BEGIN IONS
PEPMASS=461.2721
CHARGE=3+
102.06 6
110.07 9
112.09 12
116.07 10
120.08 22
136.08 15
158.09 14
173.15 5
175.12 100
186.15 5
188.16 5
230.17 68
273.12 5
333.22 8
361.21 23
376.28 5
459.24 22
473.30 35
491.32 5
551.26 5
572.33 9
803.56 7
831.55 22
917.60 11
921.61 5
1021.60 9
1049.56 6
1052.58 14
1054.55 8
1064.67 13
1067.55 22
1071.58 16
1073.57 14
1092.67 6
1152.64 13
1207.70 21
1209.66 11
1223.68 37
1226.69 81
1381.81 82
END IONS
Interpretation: [+229.1629]-MIK[+229.1629]NFDR - 0.98
Molecular formula: C56[13C]8H106N14[15N]2O15S; Calculated monoisotopic mass: 1380.7953 Da; Intensity explained: 58%; Bonds covered: 5 of 6; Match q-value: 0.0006; Observed mass: 1380.794 Da; Residues the ladder does not order: I2-K3
Annotated peaks: 175.12 = y1; 551.26 = y4; 1021.60 = y6; 361.21 = b1; 831.55 = b3; 473.30 = b4(2+); 1092.67 = b5; 1207.70 = b6; 158.09 = y1-NH3; 273.12 = y2-NH3; 333.22 = a1; 803.56 = a3; 1064.67 = a5; 1381.81 = prec; 112.09 = Imm-R-NH3; 120.08 = Imm-F; 230.17 = intact tag

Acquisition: This one is from Homo sapiens. Sample details: strain: iPSC line with NKX2-1 GFP and SFTPC tdTomato reporters; material: iPSC-derived alveolar epithelial type 2 cells; genotype: doxycycline-inducible KRAS G12D in AAVS1; extract: whole proteome; tmt mix: doxycycline vs vehicle. For digestion, trypsin was used. Note that the instrument was Q Exactive HF-X. These are deconvoluted peaks, so an ion of higher charge, the precursor included, can appear at its 1+ m/z.